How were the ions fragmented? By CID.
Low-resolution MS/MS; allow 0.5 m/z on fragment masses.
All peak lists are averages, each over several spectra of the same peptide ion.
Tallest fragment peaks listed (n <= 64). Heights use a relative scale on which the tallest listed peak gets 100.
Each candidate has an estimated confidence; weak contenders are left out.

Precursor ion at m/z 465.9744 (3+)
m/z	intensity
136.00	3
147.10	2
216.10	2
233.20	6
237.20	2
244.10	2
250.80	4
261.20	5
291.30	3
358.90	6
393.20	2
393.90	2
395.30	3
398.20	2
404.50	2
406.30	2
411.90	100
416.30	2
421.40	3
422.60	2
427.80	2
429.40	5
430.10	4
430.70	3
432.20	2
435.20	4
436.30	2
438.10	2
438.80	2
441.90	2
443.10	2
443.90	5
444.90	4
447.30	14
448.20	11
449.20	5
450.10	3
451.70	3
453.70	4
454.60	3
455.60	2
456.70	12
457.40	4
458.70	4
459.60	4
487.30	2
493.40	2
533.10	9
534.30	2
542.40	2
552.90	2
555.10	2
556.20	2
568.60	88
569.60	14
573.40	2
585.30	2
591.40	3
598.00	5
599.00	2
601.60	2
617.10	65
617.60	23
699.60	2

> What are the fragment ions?
m/z 147.10: y(1) +K
m/z 533.10: y(9)++
m/z 568.60: y(10)++ +A
m/z 617.10: y(11)++ +P
m/z 411.90: y(11)+++
m/z 261.20: b(2) +YP
m/z 233.20: a(2)

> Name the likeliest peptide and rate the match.
YPALRPLVIIIK
Reliability: 99%